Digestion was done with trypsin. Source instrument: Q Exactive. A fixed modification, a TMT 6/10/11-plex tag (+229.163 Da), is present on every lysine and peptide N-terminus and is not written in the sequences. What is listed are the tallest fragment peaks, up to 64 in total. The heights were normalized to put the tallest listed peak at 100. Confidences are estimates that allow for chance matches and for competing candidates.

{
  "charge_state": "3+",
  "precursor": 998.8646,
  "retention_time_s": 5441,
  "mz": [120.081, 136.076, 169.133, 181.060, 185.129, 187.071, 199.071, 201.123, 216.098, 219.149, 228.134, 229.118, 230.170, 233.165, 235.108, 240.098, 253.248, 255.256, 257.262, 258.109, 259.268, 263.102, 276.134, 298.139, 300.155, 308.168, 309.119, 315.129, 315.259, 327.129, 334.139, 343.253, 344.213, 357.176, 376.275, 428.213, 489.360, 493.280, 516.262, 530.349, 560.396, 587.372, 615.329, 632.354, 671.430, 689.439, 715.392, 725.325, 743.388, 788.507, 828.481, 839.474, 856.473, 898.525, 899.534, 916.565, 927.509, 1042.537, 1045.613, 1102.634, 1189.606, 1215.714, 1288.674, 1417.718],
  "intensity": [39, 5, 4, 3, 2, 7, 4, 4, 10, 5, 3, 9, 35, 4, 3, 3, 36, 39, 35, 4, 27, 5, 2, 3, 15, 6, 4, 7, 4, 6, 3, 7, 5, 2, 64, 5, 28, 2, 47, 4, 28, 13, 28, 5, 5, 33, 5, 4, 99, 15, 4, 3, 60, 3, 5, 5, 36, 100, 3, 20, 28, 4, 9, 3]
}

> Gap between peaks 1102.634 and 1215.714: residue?
A residue mass of 113.084, that of leucine or isoleucine (L/I), matches the observed gap of 113.080.

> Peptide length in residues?
23 residues.

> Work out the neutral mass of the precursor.
A neutral mass of 2993.572 Da follows from (m/z − 1.00728) × 3.

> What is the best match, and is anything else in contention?
NGDVQLADFVESQFLGEQVEAIK
Match probability: 99%

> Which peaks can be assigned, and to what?
120.081 F immonium; 185.129 internal LA; 187.071 internal AD; 201.123 internal VE-CO; 216.098 internal SQ; 228.134 internal VQ; 229.118 internal VE; 230.170 intact tag; 235.108 internal DF-CO; 240.098 internal EQ-H2O; 258.109 internal EQ; 263.102 internal DF; 276.134 internal QF; 300.155 internal LAD; 315.129 internal GEQ; 334.139 internal ADF; 344.213 b1; 357.176 internal EQV; 376.275 y1; 428.213 internal QLAD; 489.360 y2; 516.262 b3; 560.396 y3; 615.329 b4; 671.430 y4-H2O; 689.439 y4; 715.392 a5; 743.388 b5; 788.507 y5; 828.481 a6; 856.473 b6; 899.534 y6-NH3; 916.565 y6; 927.509 b7; 1042.537 b8; 1045.613 y7; 1102.634 y8; 1189.606 b9; 1215.714 y9; 1288.674 b10; 1417.718 b11

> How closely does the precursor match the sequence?
Taking 998.8657 as the calculated m/z, the error equals -1.1 ppm.

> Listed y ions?
y1, y2, y3, y4, y5, y6, y7, y8 and y9.

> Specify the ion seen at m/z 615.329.
What appears at m/z 615.329 is b4, namely the first 4 residues (NGDV), charge 1+.